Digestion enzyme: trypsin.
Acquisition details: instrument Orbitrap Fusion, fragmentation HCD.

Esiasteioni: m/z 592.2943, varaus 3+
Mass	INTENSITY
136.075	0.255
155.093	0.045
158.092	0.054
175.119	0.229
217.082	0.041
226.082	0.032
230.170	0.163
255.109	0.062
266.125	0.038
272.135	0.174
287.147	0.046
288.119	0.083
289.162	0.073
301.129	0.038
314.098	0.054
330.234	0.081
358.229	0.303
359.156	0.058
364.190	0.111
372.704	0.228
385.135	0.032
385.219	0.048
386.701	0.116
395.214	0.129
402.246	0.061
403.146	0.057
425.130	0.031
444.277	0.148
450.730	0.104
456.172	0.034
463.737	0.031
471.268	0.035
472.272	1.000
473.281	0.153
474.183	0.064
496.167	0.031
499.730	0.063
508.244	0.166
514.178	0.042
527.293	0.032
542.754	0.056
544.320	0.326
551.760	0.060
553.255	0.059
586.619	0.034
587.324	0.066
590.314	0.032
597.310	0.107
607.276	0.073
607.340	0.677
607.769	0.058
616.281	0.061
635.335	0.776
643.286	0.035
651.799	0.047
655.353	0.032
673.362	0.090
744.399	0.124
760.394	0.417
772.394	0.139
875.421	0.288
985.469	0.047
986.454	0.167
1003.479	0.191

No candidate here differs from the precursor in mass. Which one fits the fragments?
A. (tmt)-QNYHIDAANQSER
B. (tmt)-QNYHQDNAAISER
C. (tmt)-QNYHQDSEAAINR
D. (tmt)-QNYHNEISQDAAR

C = (tmt)-QNYHQDSEAAINR. Count of matched b and y ions: 7 for A, 11 for B, 19 for C and 9 for D.

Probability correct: 0.99
Identified fragments:
175.12 → y1
289.16 → y2
402.25 → y3
473.28 → y4
544.32 → y5
673.36 → y6
760.39 → y7
875.42 → y8
1003.48 → y9
358.23 → b1
472.27 → b2
635.34 → b3
772.39 → b4
386.70 → b4++
450.73 → b5++
508.24 → b6++
551.76 → b7++
616.28 → b8++
651.80 → b9++
158.09 → y1-NH3
272.14 → y2-NH3
385.22 → y3-NH3
527.29 → y5-NH3
655.35 → y6-H2O
985.47 → y9-H2O
986.45 → y9-NH3
499.73 → b6-NH3++
542.75 → b7-H2O++
607.28 → b8-H2O++
607.77 → b8-NH3++
643.29 → b9-NH3++
330.23 → a1
444.28 → a2
607.34 → a3
744.40 → a4
586.62 → p-NH3+++
217.08 → int(SE)
266.13 → int(HQ)
288.12 → int(SEA)
301.13 → int(YH)
359.16 → int(SEAA)
403.15 → int(DSEA)
136.08 → imm. Y
230.17 → cleaved tag